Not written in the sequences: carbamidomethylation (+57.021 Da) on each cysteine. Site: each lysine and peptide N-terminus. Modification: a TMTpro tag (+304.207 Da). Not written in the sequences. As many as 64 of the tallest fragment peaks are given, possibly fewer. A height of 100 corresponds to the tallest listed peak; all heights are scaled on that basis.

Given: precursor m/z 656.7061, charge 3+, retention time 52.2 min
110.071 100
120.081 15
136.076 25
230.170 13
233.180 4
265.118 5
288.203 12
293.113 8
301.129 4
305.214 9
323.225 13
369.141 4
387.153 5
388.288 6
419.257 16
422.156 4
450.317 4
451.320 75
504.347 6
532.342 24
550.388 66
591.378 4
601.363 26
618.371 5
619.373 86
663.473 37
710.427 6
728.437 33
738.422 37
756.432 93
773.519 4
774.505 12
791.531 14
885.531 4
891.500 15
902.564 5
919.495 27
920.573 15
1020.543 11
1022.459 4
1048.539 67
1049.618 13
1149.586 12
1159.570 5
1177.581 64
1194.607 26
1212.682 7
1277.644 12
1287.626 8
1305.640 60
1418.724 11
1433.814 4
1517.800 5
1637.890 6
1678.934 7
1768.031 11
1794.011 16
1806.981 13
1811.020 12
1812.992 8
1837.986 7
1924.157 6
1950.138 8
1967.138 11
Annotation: 451.320 = y1+ +K | 550.388 = y2+ +V | 663.473 = y3+ +L | 791.531 = y4+ +Q | 920.573 = y5+ +E | 1049.618 = y6+ +E | 1212.682 = y7+ +Y | 419.257 = b1+ +N | 532.342 = b2+ +I | 619.373 = b3+ +S | 756.432 = b4+ +H | 919.495 = b5+ +Y | 1048.539 = b6+ +E | 1177.581 = b7+ +E | 1305.640 = b8+ +Q | 1418.724 = b9+ +L | 1517.800 = b10+ +V | 773.519 = y4-H2O+ | 774.505 = y4-NH3+ | 902.564 = y5-H2O+ | 601.363 = b3-H2O+ | 738.422 = b4-H2O+ | 1159.570 = b7-H2O+ | 1287.626 = b8-H2O+ | 504.347 = a2+ | 591.378 = a3+ | 728.437 = a4+ | 891.500 = a5+ | 1020.543 = a6+ | 1149.586 = a7+ | 1277.644 = a8+ | 265.118 = internal YE-CO | 293.113 = internal YE | 301.129 = internal HY | 369.141 = internal EEQ-H2O | 387.153 = internal EEQ | 422.156 = internal YEE | 110.071 = immonium H | 136.076 = immonium Y | 305.214 = cleaved tag
Putative peptide: NISHYEEQLVK (prob. 99%)
Modified residues: only the fixed ones; Chemical formula: C76[13C]14H144N18[15N]4O26; Monoisotopic mass: 1967.0973 Da; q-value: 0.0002; Taxon: Rattus norvegicus

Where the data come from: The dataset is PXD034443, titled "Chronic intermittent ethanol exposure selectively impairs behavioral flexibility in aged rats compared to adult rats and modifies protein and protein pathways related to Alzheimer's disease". Biological source: Rattus norvegicus. Experimental condition: material: hippocampus; time: young adult (8 weeks old at start); tmt mix: ethanol gavage and water gavage rats; fraction: 22. Proteins were digested with trypsin. The mass spectrometer used for acquisition was Q Exactive HF.